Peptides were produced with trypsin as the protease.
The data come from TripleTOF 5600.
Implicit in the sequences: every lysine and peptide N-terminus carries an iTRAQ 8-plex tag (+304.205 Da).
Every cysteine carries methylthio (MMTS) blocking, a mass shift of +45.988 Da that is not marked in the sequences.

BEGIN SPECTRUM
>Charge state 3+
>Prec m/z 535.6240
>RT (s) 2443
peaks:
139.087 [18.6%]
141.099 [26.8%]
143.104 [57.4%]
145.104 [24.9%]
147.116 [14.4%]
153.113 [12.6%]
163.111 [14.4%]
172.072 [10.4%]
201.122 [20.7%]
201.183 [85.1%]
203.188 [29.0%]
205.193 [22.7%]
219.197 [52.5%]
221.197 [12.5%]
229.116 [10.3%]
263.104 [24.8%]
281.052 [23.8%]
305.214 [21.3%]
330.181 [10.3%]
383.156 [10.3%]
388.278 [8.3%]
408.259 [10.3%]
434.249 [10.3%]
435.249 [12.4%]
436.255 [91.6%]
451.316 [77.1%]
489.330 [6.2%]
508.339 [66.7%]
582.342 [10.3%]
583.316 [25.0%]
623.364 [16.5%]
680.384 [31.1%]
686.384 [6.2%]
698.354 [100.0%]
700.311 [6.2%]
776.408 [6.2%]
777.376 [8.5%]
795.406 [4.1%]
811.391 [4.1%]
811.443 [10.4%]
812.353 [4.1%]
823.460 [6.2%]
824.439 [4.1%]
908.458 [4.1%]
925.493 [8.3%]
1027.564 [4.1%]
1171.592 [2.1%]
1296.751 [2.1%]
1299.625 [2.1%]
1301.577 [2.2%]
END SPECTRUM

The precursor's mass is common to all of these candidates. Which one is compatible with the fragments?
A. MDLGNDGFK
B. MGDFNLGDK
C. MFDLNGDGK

MFDLNGDGK, candidate C. Matched b and y ions per candidate: 2 for A, 3 for B and 9 for C.

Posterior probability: 99%
Fragment annotation: 698.354 b3, 436.255 b1, 451.316 y1, 508.339 y2, 680.384 y4, 583.316 b2, 263.104 FD internal, 305.214 tag ion, 201.122 DL-CO internal, 623.364 y3, 172.072 NG internal, 811.443 b4, 229.116 DL internal, 408.259 a1, 925.493 b5, 776.408 y5-H2O, 908.458 b5-NH3